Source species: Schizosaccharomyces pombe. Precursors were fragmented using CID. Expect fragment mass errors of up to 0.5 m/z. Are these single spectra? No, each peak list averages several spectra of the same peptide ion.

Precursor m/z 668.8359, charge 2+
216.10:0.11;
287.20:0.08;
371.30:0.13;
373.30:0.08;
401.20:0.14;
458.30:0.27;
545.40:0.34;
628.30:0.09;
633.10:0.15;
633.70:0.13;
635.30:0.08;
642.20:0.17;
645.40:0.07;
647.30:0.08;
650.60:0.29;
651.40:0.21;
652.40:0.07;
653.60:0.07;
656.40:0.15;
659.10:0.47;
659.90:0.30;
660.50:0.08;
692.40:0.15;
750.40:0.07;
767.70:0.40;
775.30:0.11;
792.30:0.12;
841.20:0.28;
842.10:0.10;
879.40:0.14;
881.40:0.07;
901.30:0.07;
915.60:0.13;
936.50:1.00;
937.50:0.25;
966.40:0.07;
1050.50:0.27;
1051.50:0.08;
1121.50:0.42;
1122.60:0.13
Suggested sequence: SQANPFFSSPVR - very high, 99%
Mods: none
Calculated mass: 1335.6571 Da
Share of listed intensity explained: 53%
Source protein: NADPH--cytochrome P450 reductase (ccr1, P36587)
Position in protein: 264-275
Taxon: Schizosaccharomyces pombe
Order not shown by the fragments: S1-Q2, P5-F6, P10-R12
Assignments: {"371.30": "y3", "458.30": "y4", "545.40": "y5", "692.40": "y6", "936.50": "y8", "1050.50": "y9", "1121.50": "y10", "216.10": "b2", "287.20": "b3", "401.20": "b4", "645.40": "b6", "792.30": "b7", "879.40": "b8", "966.40": "b9", "628.30": "b6-NH3", "775.30": "b7-NH3", "937.50": "y8+i", "1051.50": "y9+i", "1122.60": "y10+i"}